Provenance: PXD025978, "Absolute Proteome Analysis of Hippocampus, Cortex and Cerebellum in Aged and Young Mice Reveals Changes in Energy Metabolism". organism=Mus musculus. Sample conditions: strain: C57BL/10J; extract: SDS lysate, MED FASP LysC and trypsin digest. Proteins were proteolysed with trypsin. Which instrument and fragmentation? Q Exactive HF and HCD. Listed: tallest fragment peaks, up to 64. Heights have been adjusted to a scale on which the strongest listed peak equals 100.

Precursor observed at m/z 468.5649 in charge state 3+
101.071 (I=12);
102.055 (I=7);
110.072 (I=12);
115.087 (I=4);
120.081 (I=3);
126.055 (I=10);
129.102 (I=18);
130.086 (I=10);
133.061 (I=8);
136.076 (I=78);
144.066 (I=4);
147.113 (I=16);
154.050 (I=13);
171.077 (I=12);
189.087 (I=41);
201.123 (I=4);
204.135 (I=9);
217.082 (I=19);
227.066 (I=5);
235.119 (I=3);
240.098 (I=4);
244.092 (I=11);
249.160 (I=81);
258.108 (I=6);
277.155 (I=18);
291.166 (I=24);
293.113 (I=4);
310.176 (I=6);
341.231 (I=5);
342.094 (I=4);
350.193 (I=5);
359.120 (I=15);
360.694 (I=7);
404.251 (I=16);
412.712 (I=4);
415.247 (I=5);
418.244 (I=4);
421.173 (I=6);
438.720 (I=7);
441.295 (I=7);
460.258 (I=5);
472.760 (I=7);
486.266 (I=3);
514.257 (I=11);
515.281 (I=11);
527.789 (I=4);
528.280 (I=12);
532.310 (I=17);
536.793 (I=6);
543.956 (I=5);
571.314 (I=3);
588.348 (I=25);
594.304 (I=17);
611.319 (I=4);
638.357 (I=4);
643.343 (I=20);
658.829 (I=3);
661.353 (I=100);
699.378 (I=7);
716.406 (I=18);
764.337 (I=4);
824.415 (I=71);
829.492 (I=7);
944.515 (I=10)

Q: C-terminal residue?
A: Lysine (K).

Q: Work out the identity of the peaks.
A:
147.113 → y1
418.244 → y3
588.348 → y5
716.406 → y6
829.492 → y7
415.247 → y7++
944.515 → y8
472.760 → y8++
536.793 → y9++
594.304 → y10++
658.829 → y11++
217.082 → b2
129.102 → y1-H2O
130.086 → y1-NH3
571.314 → y5-NH3
699.378 → y6-NH3
350.193 → y6-NH3++
527.789 → y9-H2O++
528.280 → y9-NH3++
189.087 → a2
359.120 → internal DQD
101.071 → immonium Q
102.055 → immonium E

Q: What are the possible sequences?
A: SEDQDLQGLRDK
ID confidence: firm

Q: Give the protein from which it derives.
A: Methyl-CpG-binding protein 2 (Mecp2, Q9Z2D6), residues 13 to 24.

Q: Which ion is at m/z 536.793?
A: Assignment for m/z 536.793: y9++, i.e. the last 9 residues (QDLQGLRDK), charge 2+.

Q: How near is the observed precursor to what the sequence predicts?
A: By calculation the m/z is 468.5636, which means an error of +2.9 ppm.

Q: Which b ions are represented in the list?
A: b2.